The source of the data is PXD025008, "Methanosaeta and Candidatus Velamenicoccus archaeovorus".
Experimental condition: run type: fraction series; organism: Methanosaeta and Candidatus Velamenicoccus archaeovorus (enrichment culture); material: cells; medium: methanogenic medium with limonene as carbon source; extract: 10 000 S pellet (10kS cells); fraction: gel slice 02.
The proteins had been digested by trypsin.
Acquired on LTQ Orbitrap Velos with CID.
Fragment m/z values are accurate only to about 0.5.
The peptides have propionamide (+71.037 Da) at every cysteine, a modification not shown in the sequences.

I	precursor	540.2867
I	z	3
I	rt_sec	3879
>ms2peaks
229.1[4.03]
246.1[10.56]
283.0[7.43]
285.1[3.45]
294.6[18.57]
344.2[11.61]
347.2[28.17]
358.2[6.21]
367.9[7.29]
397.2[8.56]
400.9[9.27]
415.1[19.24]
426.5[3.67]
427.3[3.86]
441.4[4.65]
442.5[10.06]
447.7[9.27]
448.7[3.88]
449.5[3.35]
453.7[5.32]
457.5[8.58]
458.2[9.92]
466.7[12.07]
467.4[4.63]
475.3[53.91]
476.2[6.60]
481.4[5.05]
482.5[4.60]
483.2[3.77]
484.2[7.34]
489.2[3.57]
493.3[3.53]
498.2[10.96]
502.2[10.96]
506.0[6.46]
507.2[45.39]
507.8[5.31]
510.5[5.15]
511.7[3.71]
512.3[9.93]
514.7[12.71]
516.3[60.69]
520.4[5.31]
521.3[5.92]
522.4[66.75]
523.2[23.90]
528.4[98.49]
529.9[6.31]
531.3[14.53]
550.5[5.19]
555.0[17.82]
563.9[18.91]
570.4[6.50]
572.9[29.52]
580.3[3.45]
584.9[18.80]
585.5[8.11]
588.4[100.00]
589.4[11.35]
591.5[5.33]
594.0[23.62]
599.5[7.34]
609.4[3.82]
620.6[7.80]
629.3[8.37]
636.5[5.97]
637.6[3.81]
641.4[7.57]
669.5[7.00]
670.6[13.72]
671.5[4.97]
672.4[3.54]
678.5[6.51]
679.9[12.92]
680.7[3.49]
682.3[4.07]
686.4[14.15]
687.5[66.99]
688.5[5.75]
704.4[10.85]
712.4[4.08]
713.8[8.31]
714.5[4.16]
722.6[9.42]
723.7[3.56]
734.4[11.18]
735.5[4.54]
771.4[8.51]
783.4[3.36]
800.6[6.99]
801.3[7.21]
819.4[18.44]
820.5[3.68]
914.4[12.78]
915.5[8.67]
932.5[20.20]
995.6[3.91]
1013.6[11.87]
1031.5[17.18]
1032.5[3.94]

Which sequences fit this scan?
EMTASAIDIVIQTAR
Reliability: 0.99

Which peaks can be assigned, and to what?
{"y2": 246.1, "y3": 347.2, "y7 2+": 400.9, "b4-H2O": 415.1, "b9 2+": 466.7, "y4": 475.3, "y4 M+1": 476.2, "b5-H2O": 502.2, "b10-H2O 2+": 507.2, "y9 2+": 514.7, "b10 2+": 516.3, "y10 2+": 550.5, "b11-H2O 2+": 563.9, "y5-H2O": 570.4, "b11 2+": 572.9, "y5": 588.4, "y5 M+1": 589.4, "y11 2+": 594.0, "y12 2+": 629.3, "y13 2+": 679.9, "b7-H2O": 686.4, "y6 or b13 2+": 687.5, "b7": 704.4, "y7": 800.6, "b8-H2O": 801.3, "b8": 819.4, "b8 M+1": 820.5, "b9-H2O": 914.4, "b9": 932.5, "b10-H2O": 1013.6, "b10": 1031.5, "b10 M+1": 1032.5}

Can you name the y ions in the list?
y2, y3, y4, y5, y7, y9, y10, y11, y12 and y13.

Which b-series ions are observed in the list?
b7, b8, b9, b10 and b11.